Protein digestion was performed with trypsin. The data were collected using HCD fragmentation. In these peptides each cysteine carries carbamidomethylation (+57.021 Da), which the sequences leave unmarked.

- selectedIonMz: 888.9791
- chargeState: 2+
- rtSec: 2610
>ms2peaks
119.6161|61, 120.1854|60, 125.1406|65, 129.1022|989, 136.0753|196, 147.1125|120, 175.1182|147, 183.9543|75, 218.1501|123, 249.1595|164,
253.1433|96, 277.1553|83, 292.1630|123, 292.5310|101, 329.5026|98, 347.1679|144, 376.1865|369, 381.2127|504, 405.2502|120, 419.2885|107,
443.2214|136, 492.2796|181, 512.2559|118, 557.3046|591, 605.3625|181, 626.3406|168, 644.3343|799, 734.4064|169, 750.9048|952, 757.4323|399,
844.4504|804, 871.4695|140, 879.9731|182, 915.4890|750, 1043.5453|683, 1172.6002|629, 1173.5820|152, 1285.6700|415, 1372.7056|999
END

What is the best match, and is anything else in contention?
LYKSLEQASLSPLGDR
Confidence in the match: 99%

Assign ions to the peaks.
136.0753 is Imm-Y, 175.1182 is y1+, 249.1595 is a2+, 277.1553 is b2+, 292.1630 is internal YK, 347.1679 is y3+, 405.2502 is b3+, 443.2214 is y4-NH3+, 492.2796 is b4+, 557.3046 is y5+, 605.3625 is b5+, 644.3343 is y6+, 734.4064 is b6+, 750.9048 is y14++, 844.4504 is y8+, 879.9731 is prec-H2O++, 915.4890 is y9+, 1043.5453 is y10+, 1172.6002 is y11+, 1285.6700 is y12+, 1372.7056 is y13+